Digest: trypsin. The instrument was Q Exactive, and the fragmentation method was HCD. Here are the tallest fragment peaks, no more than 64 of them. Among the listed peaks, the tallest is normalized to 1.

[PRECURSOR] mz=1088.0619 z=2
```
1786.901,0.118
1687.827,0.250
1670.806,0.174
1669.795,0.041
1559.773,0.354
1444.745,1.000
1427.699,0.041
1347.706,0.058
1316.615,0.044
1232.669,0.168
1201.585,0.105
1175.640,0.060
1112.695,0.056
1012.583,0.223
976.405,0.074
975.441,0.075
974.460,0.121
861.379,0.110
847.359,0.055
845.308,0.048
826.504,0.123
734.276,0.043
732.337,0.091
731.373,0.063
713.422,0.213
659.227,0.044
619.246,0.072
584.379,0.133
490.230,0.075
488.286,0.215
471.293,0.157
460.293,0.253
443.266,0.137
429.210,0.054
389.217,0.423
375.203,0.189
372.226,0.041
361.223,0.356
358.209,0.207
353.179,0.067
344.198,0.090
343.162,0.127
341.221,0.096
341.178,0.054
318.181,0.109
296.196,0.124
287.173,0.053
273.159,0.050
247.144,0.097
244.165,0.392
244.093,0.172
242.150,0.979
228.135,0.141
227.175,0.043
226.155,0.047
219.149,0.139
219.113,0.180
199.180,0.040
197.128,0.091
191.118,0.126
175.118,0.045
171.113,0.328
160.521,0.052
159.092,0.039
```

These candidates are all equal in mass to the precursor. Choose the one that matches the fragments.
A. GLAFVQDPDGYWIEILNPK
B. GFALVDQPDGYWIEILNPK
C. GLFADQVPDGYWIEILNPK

(A)
Ion matches (b and y): 19 for A, 16 for B and 16 for C.

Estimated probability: 99%
Peak annotations: 1444.745 -> y12 | 242.150 -> b3 | 389.217 -> b4 | 244.165 -> y2 | 361.223 -> a4 | 1559.773 -> y13 | 171.113 -> b2 | 460.293 -> a5 | 1687.827 -> y14 | 1012.583 -> y8 | 488.286 -> b5 | 713.422 -> y6 | 358.209 -> y3 | 375.203 -> FVQ internal | 219.113 -> AF internal | 1670.806 -> y14-NH3 | 244.093 -> QD internal | 1232.669 -> y10 | 471.293 -> y4 | 228.135 -> VQ internal | 219.149 -> FV-CO internal | 584.379 -> y5 | 343.162 -> VQD internal | 191.118 -> AF-CO internal | 826.504 -> y7 | 1786.901 -> y15 | 318.181 -> AFV internal | 247.144 -> FV internal | 341.221 -> ILN internal | 732.337 -> PDGYWI internal | 490.230 -> FVQD internal | 731.373 -> b7 | 1175.640 -> y9 | 1347.706 -> y11 | 429.210 -> WIE internal | 226.155 -> y2-H2O | 227.175 -> IL internal | 199.180 -> IL-CO internal | 159.092 -> Imm-W